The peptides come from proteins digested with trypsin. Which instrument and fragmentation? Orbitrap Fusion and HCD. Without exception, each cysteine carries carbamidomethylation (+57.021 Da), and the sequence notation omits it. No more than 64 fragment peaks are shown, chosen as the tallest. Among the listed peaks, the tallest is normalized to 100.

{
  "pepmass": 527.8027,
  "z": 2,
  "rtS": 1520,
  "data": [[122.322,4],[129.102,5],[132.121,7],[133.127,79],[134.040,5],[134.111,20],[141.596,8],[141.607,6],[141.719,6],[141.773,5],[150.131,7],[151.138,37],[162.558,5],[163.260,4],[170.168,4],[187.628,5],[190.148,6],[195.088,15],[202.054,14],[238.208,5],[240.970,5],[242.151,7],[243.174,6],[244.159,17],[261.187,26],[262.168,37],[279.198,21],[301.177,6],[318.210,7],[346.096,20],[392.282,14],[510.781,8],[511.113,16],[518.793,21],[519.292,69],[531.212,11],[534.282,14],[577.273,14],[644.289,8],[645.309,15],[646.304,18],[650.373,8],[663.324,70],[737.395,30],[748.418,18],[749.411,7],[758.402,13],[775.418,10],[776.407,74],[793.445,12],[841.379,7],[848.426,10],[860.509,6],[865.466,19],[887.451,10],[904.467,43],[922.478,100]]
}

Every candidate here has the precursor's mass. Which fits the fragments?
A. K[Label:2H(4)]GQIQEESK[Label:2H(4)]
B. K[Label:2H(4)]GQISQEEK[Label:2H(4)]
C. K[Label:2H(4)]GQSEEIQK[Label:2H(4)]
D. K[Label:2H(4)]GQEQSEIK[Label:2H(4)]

C, peptide K[Label:2H(4)]GQSEEIQK[Label:2H(4)]. The number of matched b and y ions is 7 for A, 8 for B, 13 for C and 7 for D.

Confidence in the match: firm
Annotated peaks: 151.14 (y1); 279.20 (y2); 392.28 (y3); 650.37 (y5); 737.40 (y6); 865.47 (y7); 922.48 (y8); 190.15 (b2); 318.21 (b3); 534.28 (b5); 663.32 (b6); 776.41 (b7); 904.47 (b8); 133.13 (y1-H2O); 134.11 (y1-NH3); 261.19 (y2-H2O); 262.17 (y2-NH3); 848.43 (y7-NH3); 301.18 (b3-NH3); 645.31 (b6-H2O); 646.30 (b6-NH3); 758.40 (b7-H2O); 887.45 (b8-NH3); 748.42 (a7); 518.79 (precursor-H2O²⁺); 519.29 (precursor-NH3²⁺); 242.15 (internal-IQ)